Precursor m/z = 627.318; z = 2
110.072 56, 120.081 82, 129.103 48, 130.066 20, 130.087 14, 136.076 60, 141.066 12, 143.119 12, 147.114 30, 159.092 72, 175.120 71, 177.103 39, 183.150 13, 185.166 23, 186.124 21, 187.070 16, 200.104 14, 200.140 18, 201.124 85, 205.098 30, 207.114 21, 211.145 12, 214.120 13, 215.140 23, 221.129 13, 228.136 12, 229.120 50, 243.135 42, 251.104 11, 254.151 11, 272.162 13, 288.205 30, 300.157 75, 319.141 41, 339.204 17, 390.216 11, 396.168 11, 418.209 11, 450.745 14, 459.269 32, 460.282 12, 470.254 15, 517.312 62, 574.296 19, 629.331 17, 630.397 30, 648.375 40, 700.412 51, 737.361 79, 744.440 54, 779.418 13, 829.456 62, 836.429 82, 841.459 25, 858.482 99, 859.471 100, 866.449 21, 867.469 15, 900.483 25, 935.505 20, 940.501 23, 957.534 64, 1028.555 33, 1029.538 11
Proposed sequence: GFNVVYDINGR, 0.99
Formula: C56H84N16O17 | Intensity explained: 27% | Bonds covered: 7 of 10 | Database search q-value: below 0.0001 | Precursor neutral mass: 1252.621 Da | Residues whose order the peaks leave open: G1-F2, I8-G10
What each peak is: 120.081 -> imm. F, 136.076 -> imm. Y, 175.120 -> y1, 177.103 -> a2, 205.098 -> b2, 319.141 -> b3, 390.216 -> a4, 418.209 -> b4, 459.269 -> y4, 574.296 -> y5, 737.361 -> y6, 836.429 -> y7, 935.505 -> y8

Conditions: The proteins had been digested by trypsin. Frag. method: HCD.